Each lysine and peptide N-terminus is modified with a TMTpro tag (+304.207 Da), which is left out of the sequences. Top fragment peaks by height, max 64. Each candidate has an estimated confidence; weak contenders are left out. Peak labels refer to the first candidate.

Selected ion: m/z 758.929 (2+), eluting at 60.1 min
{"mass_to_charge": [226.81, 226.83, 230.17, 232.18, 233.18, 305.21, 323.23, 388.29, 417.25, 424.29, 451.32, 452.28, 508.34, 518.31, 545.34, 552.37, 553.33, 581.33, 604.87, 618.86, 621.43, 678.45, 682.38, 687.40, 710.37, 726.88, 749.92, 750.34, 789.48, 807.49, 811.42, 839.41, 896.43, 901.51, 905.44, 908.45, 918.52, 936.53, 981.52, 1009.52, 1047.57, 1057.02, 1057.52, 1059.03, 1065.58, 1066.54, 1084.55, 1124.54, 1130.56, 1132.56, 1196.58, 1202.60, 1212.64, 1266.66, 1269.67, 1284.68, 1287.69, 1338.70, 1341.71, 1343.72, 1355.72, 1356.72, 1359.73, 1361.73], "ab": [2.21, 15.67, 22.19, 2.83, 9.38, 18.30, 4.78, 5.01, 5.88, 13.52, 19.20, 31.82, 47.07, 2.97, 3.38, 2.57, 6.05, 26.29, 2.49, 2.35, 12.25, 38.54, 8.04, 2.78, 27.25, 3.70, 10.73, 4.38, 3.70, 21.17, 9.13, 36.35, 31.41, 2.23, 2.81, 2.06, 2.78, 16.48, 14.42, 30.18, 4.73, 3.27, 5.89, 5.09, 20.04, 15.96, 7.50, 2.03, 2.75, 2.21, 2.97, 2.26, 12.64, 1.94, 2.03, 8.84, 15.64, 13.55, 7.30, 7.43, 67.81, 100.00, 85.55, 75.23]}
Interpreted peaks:
451.32  y1
508.34  y2
621.43  y3
678.45  y4
807.49  y5
936.53  y6
1065.58  y7
452.28  b1
581.33  b2
710.37  b3
839.41  b4
896.43  b5
1009.52  b6
1066.54  b7
789.48  y5-H2O
918.52  y6-H2O
1047.57  y7-H2O
424.29  a1
553.33  a2
682.38  a3
811.42  a4
981.52  a6
749.92  precursor-H2O(2+)
305.21  whole tag
Call: FEEEGLGK
Confidence: almost certain
Modified residues: only the fixed ones | Molecular formula: C56[13C]14H111N11[15N]4O21 | Monoisotopic mass: 1515.8430 Da | Matched intensity: 47% | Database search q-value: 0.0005 | Source protein: dTDP-glucose 4,6-dehydratase (rmlB, Q6MLY4) | Position in protein: 310-317 | Taxon: Bdellovibrio bacteriovorus

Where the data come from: The biological material was derived from Bdellovibrio bacteriovorus HD100. Sample details: strain: HD100 and K-12 MG1655; material: cell pellet; genotype: wild type; medium: Ca/HEPES buffer. The peptides result from digestion with trypsin. MS used: Orbitrap Fusion Lumos.